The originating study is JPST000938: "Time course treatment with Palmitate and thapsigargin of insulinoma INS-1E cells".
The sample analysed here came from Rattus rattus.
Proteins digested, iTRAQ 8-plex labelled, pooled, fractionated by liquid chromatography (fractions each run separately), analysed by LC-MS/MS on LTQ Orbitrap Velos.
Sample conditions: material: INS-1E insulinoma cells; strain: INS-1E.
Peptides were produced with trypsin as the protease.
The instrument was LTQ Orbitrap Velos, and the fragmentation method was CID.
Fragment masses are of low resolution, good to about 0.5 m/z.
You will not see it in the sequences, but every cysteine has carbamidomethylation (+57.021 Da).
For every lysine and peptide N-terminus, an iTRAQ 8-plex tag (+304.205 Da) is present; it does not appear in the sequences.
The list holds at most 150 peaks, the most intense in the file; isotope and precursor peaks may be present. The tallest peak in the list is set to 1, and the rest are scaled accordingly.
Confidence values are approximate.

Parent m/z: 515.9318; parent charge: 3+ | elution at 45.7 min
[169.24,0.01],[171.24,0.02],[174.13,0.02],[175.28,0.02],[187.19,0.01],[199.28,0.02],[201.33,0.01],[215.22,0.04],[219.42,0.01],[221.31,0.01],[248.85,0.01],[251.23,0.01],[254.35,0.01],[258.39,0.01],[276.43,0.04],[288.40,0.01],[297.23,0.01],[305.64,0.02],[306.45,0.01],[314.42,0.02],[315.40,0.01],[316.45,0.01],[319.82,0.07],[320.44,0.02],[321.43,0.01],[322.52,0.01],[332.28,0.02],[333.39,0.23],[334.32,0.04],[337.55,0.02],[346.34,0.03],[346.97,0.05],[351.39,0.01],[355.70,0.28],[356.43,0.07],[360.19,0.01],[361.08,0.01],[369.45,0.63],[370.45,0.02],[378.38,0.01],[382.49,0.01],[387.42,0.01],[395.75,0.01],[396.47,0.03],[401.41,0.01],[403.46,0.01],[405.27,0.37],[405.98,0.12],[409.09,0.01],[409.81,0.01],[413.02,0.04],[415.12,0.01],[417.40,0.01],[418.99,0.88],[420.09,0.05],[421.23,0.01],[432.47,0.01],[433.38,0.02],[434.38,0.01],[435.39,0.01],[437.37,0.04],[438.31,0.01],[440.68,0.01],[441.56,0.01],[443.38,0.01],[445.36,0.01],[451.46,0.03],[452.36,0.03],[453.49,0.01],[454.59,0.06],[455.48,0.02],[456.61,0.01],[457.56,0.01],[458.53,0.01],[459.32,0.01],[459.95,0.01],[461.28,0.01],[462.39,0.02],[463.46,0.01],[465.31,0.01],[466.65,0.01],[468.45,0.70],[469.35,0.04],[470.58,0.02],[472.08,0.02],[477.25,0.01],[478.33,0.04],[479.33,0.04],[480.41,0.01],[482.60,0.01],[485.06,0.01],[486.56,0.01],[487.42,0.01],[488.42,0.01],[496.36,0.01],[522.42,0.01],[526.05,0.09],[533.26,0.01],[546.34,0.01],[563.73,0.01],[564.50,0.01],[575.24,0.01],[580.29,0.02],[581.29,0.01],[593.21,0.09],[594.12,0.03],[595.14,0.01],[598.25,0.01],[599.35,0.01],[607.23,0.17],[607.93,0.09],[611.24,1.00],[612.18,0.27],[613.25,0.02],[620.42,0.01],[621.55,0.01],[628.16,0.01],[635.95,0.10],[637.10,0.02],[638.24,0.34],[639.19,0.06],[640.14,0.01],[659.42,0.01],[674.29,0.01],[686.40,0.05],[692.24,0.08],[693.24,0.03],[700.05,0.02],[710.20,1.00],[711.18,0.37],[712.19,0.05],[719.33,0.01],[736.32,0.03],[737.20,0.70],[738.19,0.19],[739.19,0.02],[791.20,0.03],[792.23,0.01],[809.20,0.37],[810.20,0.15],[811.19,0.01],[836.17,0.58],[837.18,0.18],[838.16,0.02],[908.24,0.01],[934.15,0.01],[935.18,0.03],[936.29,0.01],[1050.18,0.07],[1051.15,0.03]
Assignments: 611.24 y5; 710.20 y6 +V; 355.70 y6(2+); 809.20 y7 +V; 405.27 y7(2+); 454.59 y8(2+) +V; 638.24 b2 +DW[Dioxidation]; 737.20 b3 +V; 836.17 b4 +V; 468.45 b5(2+) +V; 526.05 b6(2+) +D; 607.23 b7(2+) +Y; 635.95 b8(2+) +G; 686.40 b9(2+) +T; 593.21 y5-18; 692.24 y6-18; 594.12 y5-18 iso1; 612.18 y5 iso1; 639.19 b2 iso1; 711.18 y6 iso1; 738.19 b3 iso1; 810.20 y7 iso1; 837.18 b4 iso1
Possible identities:
- DW[Dioxidation]VVVDYGTR, probability 90%
PTMs: dioxidation on W2
Molecular formula: C62[13C]7H104N17[15N]O22
Theoretical neutral mass: 1544.7778 Da
Precursor error: -2.7 ppm
Explained intensity: 65%
Protein: Alpha-mannosidase 2 (Man2a1, P28494)
Protein positions: 577-586
Measured neutral mass: 1544.774 Da